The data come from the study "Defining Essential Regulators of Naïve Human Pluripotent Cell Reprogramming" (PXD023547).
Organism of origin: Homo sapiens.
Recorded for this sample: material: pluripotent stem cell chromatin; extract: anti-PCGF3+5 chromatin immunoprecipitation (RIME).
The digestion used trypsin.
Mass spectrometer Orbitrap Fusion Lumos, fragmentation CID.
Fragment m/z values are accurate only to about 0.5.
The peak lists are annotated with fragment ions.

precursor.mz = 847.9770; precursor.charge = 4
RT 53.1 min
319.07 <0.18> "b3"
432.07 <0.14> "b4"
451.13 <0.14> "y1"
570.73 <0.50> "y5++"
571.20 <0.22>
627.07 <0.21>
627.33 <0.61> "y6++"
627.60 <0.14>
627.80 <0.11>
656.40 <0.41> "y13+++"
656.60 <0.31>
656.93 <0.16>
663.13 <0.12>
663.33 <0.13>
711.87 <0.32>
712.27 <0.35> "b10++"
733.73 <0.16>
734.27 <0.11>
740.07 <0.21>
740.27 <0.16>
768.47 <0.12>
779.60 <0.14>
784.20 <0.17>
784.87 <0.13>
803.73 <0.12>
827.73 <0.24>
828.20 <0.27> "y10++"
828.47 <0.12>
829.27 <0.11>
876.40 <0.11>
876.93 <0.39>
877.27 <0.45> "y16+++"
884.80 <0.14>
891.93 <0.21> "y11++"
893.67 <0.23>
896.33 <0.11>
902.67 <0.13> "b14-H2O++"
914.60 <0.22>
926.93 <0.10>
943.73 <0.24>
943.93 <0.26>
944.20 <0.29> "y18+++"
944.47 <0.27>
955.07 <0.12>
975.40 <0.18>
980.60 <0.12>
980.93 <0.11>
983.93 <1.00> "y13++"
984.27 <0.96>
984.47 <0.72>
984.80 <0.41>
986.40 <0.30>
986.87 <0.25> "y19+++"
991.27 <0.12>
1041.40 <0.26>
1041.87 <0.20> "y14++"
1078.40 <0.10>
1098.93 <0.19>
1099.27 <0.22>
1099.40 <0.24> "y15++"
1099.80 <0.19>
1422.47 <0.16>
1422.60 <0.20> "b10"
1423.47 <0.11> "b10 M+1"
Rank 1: NGFIQSLK(tmtpro)DDPSQSTNVLGEAK(tmtpro)K(tmtpro) [confident]
Mods: a TMTpro tag on K8, a TMTpro tag on K22 and a TMTpro tag on K23 | Precursor error: -0.9 ppm | Organism: Staphylococcus aureus | Observed mass: 3387.879 Da